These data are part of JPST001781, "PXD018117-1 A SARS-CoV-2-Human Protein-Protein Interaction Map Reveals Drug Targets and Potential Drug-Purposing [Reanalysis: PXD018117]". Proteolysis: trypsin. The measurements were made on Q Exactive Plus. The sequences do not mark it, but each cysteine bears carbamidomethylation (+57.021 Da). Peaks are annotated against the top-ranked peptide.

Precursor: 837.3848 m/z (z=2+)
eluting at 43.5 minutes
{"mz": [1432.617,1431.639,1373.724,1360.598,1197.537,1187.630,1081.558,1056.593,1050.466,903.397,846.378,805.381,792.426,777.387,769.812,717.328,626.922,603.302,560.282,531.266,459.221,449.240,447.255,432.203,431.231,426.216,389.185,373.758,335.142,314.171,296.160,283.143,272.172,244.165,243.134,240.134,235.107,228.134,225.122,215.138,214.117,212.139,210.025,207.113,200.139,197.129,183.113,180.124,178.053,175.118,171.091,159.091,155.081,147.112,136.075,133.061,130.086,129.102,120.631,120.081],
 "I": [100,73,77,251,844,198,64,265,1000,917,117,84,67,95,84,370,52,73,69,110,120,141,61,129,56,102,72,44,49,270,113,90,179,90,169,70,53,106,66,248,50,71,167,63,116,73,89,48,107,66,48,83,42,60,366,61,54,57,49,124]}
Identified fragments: y1 175.118; y2 272.172; y3 432.203; y4 531.266; y6 717.328; y7 846.378; y8 903.397; y9 1050.466; y10 1197.537; y11 1360.598; y12 1431.639; b2 243.134; b3 314.171; b2-H2O 225.122; b3-H2O 296.160; b4-H2O 459.221; a2 215.138; int. AY-CO 207.113; int. AY 235.107; immonium F 120.081; immonium Y 136.075
Top candidate: EIAYFFGEGEVCPR
How sure: 99%
Modifications: only the fixed ones; Precursor error: -0.3 ppm; Cleavages seen: 11 of 13; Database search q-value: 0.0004; Residues whose order the peaks leave open: E1-I2, G9-E10